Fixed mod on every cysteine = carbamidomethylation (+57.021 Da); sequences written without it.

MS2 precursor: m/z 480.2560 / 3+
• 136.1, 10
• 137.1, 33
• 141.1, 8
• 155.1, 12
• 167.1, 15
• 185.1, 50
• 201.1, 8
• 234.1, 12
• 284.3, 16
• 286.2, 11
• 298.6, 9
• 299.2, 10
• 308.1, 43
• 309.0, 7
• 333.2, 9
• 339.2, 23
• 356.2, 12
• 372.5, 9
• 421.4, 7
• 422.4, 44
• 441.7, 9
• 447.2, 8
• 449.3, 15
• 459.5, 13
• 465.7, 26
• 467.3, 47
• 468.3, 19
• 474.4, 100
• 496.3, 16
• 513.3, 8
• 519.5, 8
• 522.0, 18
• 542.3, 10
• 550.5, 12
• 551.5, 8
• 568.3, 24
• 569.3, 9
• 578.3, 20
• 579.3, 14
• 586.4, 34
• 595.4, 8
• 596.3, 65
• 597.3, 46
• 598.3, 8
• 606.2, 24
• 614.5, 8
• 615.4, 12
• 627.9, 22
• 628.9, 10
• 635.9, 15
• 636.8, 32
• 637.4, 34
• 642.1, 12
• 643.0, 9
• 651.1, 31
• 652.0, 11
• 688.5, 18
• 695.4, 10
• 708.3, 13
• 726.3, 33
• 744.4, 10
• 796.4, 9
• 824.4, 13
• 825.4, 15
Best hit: R[Label:13C(6)15N(4)]TAQEVETYR[Label:13C(6)15N(4)]R[Label:13C(6)15N(4)]
Assignment confidence: 0.99
Other possibilities: none found
Molecular formula: C40[13C]18H97N9[15N]12O20
Mass error: -0.4 ppm
Share of listed intensity explained: 48%
Source protein: Probable ATP-dependent RNA helicase DDX5 (DDX5, P17844)
Species: Homo sapiens
Measured neutral mass: 1437.746 Da
Order not shown by the fragments: T8-R10
Peak identities: 185.1 y(1), 615.4 y(4), 308.1 y(4)^2+, 744.4 y(5), 422.4 y(6)^2+, 586.4 y(9)^2+, 636.8 y(10)^2+, 339.2 b(3), 467.3 b(4), 234.1 b(4)^2+, 596.3 b(5), 298.6 b(5)^2+, 695.4 b(6), 824.4 b(7), 333.2 y(2)-18, 496.3 y(3)-18, 449.3 b(4)-18, 627.9 b(10)^2+ or y(10)-18^2+, 474.4 precursor-18^3+, 136.1 imm Y, 468.3 b(4) isotope

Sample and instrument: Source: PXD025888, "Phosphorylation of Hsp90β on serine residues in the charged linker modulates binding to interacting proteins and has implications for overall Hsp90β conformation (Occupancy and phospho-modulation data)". Species: Homo sapiens. Acquired on Orbitrap Fusion. MS2 resolution: low (0.5 m/z tolerance).